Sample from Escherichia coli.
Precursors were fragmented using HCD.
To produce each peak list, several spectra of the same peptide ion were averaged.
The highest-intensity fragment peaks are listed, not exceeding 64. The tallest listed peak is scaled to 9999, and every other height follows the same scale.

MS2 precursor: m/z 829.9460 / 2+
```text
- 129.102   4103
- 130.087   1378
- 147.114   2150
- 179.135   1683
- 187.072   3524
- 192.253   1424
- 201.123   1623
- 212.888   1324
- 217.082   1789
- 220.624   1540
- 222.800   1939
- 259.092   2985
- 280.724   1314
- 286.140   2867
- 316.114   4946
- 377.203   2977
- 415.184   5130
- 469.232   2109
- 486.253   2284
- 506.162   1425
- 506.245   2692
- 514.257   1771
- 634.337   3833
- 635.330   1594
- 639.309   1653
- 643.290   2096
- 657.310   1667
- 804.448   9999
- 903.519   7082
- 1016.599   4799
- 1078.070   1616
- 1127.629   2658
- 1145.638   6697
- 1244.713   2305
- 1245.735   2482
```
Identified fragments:
y1: 147.114
y3: 377.203
y4: 506.245
y5: 634.337
y7: 804.448
y8: 903.519
y9: 1016.599
y10: 1145.638
y11: 1244.713
b3: 286.140
b4: 415.184
b5: 514.257
b6: 643.290
y1-NH3: 130.087
y10-H2O: 1127.629
a2: 129.102
a5: 486.253
int. GE: 187.072
int. EE: 259.092
int. GEE: 316.114
y5 isotope: 635.330
y11 isotope: 1245.735
Candidate sequences:
1. VGEEVEIVGIKETQ(deam)K (99%)
Calculated mass: 1657.8774 Da
Bond coverage: 10 of 14